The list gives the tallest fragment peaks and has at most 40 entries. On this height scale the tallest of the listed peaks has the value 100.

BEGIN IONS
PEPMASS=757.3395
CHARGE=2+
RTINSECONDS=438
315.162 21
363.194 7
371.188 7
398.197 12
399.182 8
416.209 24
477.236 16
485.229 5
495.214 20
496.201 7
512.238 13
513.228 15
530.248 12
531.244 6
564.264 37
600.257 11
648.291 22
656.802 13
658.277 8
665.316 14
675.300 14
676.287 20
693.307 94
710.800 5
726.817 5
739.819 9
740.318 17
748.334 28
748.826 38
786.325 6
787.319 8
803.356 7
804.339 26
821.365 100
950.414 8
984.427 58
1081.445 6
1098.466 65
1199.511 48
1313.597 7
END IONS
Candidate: SNLTNYQESNTSR
Probability correct: 0.99
Alternatives: none found
PTMs: none
Formula: C60H96N20O26
Precursor error: -10.6 ppm
Bond coverage: 9 of 12
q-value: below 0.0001
Fragment matches: 821.365 [b7], 693.307 [b6], 1098.466 [y9], 984.427 [y8], 1199.511 [y10], 748.826 [precursor-NH3++], 564.264 [y5], 748.334 [precursor-H2O++], 804.339 [b7-NH3], 416.209 [b4], 648.291 [y11-NH3++], 315.162 [b3], 676.287 [b6-NH3], 477.236 [y4], 513.228 [b5-NH3], 665.316 [a6], 675.300 [b6-H2O], 512.238 [b5-H2O], 656.802 [y11++], 398.197 [b4-H2O], 530.248 [b5], 600.257 [y10++], 399.182 [b4-NH3], 950.414 [b8], 803.356 [b7-H2O], 363.194 [y3], 1081.445 [y9-NH3]

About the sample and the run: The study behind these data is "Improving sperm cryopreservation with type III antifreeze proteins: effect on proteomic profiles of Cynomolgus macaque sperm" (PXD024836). Washed sperm were sonicated in lysis buffer, and protein was quantified by BCA and digested with trypsin. Peptides were separated on a 25 cm C18 column with a nanoElute UHPLC and analysed label-free on a timsTOF Pro in PASEF mode. The sample: organism: Macaca fascicularis; material: sperm. Digestion was done with trypsin. Analysis was carried out on timsTOF Pro.